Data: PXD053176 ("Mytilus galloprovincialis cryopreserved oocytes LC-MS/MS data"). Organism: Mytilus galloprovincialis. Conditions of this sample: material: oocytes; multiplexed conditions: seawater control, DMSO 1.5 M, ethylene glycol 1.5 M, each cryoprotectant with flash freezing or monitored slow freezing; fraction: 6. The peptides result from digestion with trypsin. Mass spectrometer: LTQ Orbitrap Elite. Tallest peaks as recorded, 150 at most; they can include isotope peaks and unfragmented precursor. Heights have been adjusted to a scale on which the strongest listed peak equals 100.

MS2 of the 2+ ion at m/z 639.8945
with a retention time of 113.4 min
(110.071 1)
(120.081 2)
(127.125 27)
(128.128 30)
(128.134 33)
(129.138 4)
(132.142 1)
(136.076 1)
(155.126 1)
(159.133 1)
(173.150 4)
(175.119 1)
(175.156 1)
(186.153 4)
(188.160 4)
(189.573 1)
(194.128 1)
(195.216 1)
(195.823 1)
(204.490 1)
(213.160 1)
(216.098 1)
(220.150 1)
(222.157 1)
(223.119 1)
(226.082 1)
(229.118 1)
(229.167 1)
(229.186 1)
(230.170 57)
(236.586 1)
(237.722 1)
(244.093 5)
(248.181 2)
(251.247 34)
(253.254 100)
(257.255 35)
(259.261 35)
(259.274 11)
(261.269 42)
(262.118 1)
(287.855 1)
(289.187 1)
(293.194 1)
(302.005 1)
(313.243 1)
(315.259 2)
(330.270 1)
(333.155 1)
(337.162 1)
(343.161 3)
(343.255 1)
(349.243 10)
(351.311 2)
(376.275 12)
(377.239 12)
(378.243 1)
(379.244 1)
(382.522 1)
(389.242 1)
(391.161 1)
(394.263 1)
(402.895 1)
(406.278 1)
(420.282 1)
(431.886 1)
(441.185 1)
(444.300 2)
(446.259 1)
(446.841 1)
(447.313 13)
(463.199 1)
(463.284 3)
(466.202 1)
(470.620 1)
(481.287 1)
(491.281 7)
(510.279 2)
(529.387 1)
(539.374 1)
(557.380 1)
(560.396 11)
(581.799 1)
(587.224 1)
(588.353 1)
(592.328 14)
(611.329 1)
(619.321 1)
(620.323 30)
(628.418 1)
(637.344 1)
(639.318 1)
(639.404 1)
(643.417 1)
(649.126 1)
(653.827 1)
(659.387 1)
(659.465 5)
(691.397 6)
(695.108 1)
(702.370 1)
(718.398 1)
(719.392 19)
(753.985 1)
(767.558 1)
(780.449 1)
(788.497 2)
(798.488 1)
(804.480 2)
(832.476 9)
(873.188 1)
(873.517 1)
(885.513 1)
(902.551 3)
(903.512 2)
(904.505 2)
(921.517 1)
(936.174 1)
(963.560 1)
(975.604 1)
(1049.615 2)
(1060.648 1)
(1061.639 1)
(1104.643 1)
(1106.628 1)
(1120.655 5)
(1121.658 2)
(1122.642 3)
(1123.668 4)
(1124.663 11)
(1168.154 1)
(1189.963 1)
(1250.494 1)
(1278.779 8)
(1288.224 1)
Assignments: 376.275: y1 +K[+229.1629] | 447.313: y2 +A | 560.396: y3 +L | 659.465: y4 +V | 902.551: y6 +NE | 377.239: b1 +[+229.1629]-F | 491.281: b2 +N | 620.323: b3 +E | 719.392: b4 +V | 832.476: b5 +L | 903.512: b6 +A | 702.370: b4-NH3 | 349.243: a1 | 463.284: a2 | 592.328: a3 | 691.397: a4 | 804.480: a5 | 1278.779: precursor | 343.161: NEV internal | 120.081: immonium F | 230.170: whole tag | 127.125: reporter | 128.128: reporter | 128.134: reporter | 129.138: reporter | 378.243: b1 M+1 | 379.244: b1 M+2
Match: [+229.1629]-FNEVLAK[+229.1629] - firm, 99%
Formula: C54[13C]8H101N11[15N]2O15 | Calculated mass: 1277.7749 Da | Error: -0.4 ppm | Backbone bonds with an ion: 6 of 6 | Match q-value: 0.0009 | Protein's organism: Mytilus galloprovincialis | Precursor neutral mass: 1277.774 Da